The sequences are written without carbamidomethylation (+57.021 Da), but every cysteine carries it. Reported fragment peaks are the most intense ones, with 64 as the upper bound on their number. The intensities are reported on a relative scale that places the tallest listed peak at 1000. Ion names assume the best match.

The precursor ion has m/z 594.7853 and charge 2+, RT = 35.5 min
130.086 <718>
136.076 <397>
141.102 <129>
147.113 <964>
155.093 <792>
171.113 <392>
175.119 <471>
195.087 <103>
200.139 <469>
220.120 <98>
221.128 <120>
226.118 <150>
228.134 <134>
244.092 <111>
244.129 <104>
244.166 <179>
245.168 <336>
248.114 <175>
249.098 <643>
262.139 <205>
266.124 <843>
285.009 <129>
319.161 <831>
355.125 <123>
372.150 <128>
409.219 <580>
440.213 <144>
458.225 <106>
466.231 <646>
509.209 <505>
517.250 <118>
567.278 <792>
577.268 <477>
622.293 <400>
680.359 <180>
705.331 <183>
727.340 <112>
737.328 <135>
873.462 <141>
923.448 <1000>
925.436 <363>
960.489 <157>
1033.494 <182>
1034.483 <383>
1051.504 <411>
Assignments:
147.113,y1 +K
262.139,y2 +D
319.161,y3 +G
466.231,y4 +F
567.278,y5 +T
680.359,y6 +I
923.448,y8 +NE
1051.504,y9 +Q
266.124,b2 +HQ
509.209,b4 +NE
622.293,b5 +I
130.086,y1-NH3
244.129,y2-H2O
1033.494,y9-H2O
1034.483,y9-NH3
517.250,y9-H2O(2+)
248.114,b2-H2O
249.098,b2-NH3
705.331,b6-H2O
244.092,int(NE)
372.150,int(QNE)
458.225,int(NEIT)
Best candidate: HQNEITFGDK (99%)
Monoisotopic mass: 1187.5571 Da | Precursor error: -0.9 ppm | Explained intensity: 61% | Backbone bonds with an ion: 8 of 9 | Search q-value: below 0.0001 | Neutral mass: 1187.556 Da | Residues whose order the peaks leave open: N3-E4

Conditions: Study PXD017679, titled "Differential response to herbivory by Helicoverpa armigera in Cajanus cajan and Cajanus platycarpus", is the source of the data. Biological source: Cajanus cajan. Experimental condition: material: leaf. Proteins were digested with trypsin. Analysis was carried out on Q Exactive HF.